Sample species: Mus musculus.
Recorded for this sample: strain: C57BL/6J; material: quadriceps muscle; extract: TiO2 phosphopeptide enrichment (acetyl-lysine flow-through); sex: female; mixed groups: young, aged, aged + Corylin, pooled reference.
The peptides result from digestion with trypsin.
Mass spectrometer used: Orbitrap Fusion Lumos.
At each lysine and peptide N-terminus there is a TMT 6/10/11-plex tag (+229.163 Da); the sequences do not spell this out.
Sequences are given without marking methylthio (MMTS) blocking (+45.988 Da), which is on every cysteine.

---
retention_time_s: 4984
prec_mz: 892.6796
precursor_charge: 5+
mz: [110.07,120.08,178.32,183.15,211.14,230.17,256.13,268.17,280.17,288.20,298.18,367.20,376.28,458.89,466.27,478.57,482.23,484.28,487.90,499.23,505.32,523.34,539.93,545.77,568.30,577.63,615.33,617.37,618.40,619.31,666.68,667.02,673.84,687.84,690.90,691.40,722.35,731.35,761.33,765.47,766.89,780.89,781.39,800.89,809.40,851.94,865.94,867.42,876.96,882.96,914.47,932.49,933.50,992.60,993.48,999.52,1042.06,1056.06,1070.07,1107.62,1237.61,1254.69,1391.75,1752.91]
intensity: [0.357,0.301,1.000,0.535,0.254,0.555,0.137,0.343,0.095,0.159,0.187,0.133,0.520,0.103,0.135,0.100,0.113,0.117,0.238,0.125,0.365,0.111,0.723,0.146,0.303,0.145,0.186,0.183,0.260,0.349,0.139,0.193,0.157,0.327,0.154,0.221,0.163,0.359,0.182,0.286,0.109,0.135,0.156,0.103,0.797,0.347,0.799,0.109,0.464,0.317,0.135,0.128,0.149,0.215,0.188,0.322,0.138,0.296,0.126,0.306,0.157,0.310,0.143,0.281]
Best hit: YRGEEEPFHSVGLPIGLPLSSVIPYTHFDVQFLEK - high, 99%
Mods: only the fixed ones
Theoretical neutral mass: 4458.3670 Da
Error: -1.2 ppm
Intensity explained: 75%
Source protein: Myomesin 2 (Myom2, Q14BI5)
Position in protein: 249-283
Residues whose order the peaks leave open: Y1-E6, I15-G16, P18-L19, S20-V22, P24-T26, V30-Q31
Ion assignments:
m/z 376.28: y(1)
m/z 505.32: y(2)
m/z 618.40: y(3)
m/z 765.47: y(4)
m/z 992.60: y(6)
m/z 1107.62: y(7)
m/z 1254.69: y(8)
m/z 1391.75: y(9)
m/z 1752.91: y(12)
m/z 876.96: y(12)²⁺
m/z 933.50: y(13)²⁺
m/z 1070.07: y(16)²⁺
m/z 993.48: b(6)
m/z 545.77: b(7)²⁺
m/z 1237.61: b(8)
m/z 619.31: b(8)²⁺
m/z 687.84: b(9)²⁺
m/z 458.89: b(9)³⁺
m/z 731.35: b(10)²⁺
m/z 487.90: b(10)³⁺
m/z 780.89: b(11)²⁺
m/z 809.40: b(12)²⁺
m/z 539.93: b(12)³⁺
m/z 865.94: b(13)²⁺
m/z 577.63: b(13)³⁺
m/z 914.47: b(14)²⁺
m/z 999.52: b(16)²⁺
m/z 666.68: b(16)³⁺
m/z 1056.06: b(17)²⁺
m/z 722.35: b(10)-H2O²⁺
m/z 800.89: b(12)-NH3²⁺
m/z 183.15: int(LP-CO)
m/z 211.14: int(LP)
m/z 268.17: int(GLP)
m/z 280.17: int(PLS-H2O)
m/z 298.18: int(PLS)
m/z 484.28: int(PLSSV)
m/z 499.23: int(PYTH)
m/z 761.33: int(PYTHFD)
m/z 110.07: imm. H
m/z 120.08: imm. F
m/z 230.17: cleaved tag
m/z 667.02: b(16)³⁺+i
m/z 781.39: b(11)²⁺+i